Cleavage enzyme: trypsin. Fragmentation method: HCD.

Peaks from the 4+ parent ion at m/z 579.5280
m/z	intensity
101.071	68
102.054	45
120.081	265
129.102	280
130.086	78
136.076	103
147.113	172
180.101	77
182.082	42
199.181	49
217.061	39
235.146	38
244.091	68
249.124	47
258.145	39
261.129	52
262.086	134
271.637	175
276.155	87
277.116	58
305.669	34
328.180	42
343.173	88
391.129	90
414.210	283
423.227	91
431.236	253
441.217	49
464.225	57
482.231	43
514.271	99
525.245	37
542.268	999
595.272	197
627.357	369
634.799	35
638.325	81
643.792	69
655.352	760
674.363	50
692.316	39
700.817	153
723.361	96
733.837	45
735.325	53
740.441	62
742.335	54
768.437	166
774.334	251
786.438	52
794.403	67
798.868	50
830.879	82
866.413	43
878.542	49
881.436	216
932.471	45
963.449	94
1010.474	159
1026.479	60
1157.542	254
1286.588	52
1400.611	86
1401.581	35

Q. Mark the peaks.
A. immonium Q = 101.071, immonium E = 102.054, immonium F = 120.081, y1-H2O = 129.102, y1-NH3 = 130.086, y1 = 147.113, internal NE = 244.091, internal EF-CO = 249.124, y2-H2O = 258.145, internal LM(+15.99) = 261.129, internal M(+15.99)N = 262.086, b5++ = 271.637, y2 = 276.155, internal EF = 277.116, b6++ = 328.180, b3 = 343.173, internal M(+15.99)NE = 391.129, b4 = 414.210, y3 = 423.227, y8++ = 441.217, a5 = 514.271, b5-NH3 = 525.245, b5 = 542.268, y5 = 595.272, a6 = 627.357, y11-H2O++ = 634.799, b6-NH3 = 638.325, y11++ = 643.792, b6 = 655.352, y12++ = 700.817, y6 = 723.361, a7 = 740.441, y13-CH4SO++ = 742.335, b7 = 768.437, y13++ = 774.334, y7 = 794.403, y14++ = 830.879, y8 = 881.436, y9 = 1010.474, y10 = 1157.542, y11 = 1286.588

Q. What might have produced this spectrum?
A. RGEAQLLM(+15.99)NEFESAKGDFEK
ID confidence: 0.99

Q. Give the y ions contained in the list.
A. y1, y2, y3, y5, y6, y7, y8, y9, y10, y11, y12, y13 and y14.

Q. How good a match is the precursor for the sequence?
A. Taking 579.5298 as the calculated m/z, the error equals -3.0 ppm.

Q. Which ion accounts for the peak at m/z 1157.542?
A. That peak, m/z 1157.542, is y10: the last 10 residues (FESAKGDFEK), charge 1+.